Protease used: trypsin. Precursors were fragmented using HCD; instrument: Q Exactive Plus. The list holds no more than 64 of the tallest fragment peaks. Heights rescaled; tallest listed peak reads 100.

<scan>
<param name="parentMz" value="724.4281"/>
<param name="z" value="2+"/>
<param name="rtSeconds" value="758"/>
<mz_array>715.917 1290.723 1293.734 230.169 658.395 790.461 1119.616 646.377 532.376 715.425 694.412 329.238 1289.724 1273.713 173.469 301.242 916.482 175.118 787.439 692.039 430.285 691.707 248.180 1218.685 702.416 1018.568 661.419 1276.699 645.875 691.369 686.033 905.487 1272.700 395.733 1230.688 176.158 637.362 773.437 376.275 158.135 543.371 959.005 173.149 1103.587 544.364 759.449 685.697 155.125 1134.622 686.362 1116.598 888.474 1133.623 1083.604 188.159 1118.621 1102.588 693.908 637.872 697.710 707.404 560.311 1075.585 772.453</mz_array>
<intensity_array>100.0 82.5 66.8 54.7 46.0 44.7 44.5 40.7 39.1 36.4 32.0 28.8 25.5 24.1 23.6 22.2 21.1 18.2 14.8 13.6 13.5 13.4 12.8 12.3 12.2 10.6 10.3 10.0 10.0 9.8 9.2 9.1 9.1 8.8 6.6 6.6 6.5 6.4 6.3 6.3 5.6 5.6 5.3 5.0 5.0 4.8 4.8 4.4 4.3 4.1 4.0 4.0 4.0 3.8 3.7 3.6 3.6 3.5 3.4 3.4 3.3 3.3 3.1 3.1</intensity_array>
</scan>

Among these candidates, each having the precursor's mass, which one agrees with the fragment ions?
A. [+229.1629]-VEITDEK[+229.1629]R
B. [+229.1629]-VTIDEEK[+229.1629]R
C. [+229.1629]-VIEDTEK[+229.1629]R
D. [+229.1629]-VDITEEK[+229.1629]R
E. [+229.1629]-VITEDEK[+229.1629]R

B = [+229.1629]-VTIDEEK[+229.1629]R.

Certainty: near certain, 99%
What each peak is: 175.118 (y1 +R), 532.376 (y2 +K[+229.1629]), 661.419 (y3 +E), 790.461 (y4 +E), 395.733 (y4^2+), 905.487 (y5 +D), 1018.568 (y6 +I), 1119.616 (y7 +T), 560.311 (y7^2+), 329.238 (b1 +[+229.1629]-V), 430.285 (b2 +T), 543.371 (b3 +I), 658.395 (b4 +D), 787.439 (b5 +E), 916.482 (b6 +E), 772.453 (y4-H2O), 773.437 (y4-NH3), 1102.588 (y7-NH3), 301.242 (a1), 715.425 (precursor-H2O^2+), 715.917 (precursor-NH3^2+), 230.169 (tag ion)